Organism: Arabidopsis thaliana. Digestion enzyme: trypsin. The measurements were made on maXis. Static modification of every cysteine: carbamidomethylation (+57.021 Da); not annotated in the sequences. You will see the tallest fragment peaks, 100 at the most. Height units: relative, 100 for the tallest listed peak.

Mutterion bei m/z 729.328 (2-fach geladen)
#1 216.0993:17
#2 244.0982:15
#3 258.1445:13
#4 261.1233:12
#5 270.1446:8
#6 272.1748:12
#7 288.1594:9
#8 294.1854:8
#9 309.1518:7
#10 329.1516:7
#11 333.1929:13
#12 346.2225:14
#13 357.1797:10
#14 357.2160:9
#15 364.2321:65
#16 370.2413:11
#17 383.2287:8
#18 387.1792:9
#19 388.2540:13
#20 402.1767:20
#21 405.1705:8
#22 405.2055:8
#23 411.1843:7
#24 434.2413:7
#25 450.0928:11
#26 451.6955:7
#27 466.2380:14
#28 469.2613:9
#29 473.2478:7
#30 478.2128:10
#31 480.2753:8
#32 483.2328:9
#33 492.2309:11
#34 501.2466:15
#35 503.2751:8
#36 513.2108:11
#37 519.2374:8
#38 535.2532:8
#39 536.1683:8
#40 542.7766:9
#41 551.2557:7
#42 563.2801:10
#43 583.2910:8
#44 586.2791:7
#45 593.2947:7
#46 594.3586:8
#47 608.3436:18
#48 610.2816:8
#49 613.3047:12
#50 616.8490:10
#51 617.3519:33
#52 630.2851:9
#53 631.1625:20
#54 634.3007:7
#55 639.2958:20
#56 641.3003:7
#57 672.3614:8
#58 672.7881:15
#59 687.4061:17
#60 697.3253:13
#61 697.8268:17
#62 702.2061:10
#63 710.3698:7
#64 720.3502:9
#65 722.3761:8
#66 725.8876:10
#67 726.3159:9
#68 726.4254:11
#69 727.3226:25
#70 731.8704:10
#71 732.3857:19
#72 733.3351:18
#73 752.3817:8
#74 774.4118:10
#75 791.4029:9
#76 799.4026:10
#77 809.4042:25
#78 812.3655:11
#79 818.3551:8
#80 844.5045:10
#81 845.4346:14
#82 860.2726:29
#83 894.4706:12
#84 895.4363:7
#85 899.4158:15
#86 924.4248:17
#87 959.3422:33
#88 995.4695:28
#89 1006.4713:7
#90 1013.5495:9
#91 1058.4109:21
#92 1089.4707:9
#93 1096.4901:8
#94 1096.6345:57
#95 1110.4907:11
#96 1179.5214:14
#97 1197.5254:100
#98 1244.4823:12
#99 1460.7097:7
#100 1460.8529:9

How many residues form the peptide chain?
It has 13 residues.

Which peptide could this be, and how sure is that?
LM(ox)SDADGLFSEEK
Assignment confidence: confident
Also possible: nothing close

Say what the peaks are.
405.2055 is y3, 492.2309 is y4, 639.2958 is y5, 752.3817 is y6, 809.4042 is y7, 924.4248 is y8, 995.4695 is y9, 1110.4907 is y10, 1197.5254 is y11, 672.7881 is y12(2+), 261.1233 is b2, 258.1445 is y2-H2O, 791.4029 is y7-H2O, 1179.5214 is y11-H2O, 697.3253 is parent-CH4SO(2+), 697.8268 is parent-CH4SO(2+) 13C

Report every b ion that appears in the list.
b2.

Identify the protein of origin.
Brefeldin A-inhibited guanine nucleotide-exchange protein 2 (BIG2, Q9LZX8), residues 1490 to 1502 (other genes whose proteins hold it: 4).

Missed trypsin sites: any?
Count: 0.